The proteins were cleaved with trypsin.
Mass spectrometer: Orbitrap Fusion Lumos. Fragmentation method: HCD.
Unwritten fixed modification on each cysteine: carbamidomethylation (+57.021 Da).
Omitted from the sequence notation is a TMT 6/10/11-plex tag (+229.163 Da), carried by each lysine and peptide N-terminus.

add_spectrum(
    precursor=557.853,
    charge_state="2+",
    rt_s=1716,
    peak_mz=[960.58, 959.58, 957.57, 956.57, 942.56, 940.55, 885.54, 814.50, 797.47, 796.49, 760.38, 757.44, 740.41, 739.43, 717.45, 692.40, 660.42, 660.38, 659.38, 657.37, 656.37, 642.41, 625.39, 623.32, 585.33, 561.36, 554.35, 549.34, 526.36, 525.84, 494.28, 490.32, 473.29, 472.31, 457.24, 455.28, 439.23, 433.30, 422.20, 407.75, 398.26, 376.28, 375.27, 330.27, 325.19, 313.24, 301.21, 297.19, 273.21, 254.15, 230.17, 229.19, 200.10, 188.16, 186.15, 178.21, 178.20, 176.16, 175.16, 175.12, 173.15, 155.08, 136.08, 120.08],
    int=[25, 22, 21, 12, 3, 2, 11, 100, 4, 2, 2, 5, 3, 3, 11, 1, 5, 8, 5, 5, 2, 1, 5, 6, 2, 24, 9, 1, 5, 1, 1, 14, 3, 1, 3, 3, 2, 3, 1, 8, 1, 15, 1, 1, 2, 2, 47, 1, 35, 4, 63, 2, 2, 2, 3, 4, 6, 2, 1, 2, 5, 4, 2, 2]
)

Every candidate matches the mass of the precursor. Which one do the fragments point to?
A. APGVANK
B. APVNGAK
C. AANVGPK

A = APGVANK. A count of matched b and y ions gives 13 for A, 7 for B and 5 for C.

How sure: 0.99
Peak labels:
155.08	int. PG
230.17	intact tag
254.15	int. PGV
273.21	a1+
301.21	b1+
325.19	int. PGVA
376.28	y1+
398.26	b2+
407.75	y6++
439.23	int. PGVAN
455.28	b3+
472.31	y2-H2O+
473.29	y2-NH3+
490.32	y2+
526.36	a4+
549.34	p-NH3++
554.35	b4+
561.36	y3+
625.39	b5+
642.41	y4-H2O+
660.42	y4+
717.45	y5+
739.43	b6+
797.47	y6-NH3+
814.50	y6+